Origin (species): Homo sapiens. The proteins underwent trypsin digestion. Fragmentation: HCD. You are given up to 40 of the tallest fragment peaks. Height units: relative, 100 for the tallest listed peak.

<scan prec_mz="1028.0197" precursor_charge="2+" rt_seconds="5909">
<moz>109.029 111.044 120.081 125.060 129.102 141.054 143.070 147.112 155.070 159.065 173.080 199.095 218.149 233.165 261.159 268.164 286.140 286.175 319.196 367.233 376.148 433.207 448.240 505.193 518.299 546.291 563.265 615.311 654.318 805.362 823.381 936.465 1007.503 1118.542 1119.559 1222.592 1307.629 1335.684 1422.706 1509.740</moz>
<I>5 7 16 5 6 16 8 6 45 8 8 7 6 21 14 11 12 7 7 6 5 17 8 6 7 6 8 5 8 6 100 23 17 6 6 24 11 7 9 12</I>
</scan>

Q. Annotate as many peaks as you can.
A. 147.11: y1, 218.15: y2, 319.20: y3, 448.24: y4, 563.27: y5, 823.38: y7, 936.47: y8, 1007.50: y9, 1222.59: y11, 1335.68: y12, 1422.71: y13, 1509.74: y14, 261.16: b2, 433.21: b4, 546.29: b5, 1119.56: b11, 129.10: y1-H2O, 1118.54: y10-NH3, 615.31: b6-H2O, 233.17: a2, 518.30: a5, 286.14: internal-LGD, 376.15: internal-PYD, 505.19: internal-PYDE, 120.08: imm(F)

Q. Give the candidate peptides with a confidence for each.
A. FLGDLSSLSQALPYDETAK [confident]

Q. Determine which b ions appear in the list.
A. b2, b4, b5 and b11.

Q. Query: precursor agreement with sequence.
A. theoretical_mz=1028.0177; error=+2.0 ppm.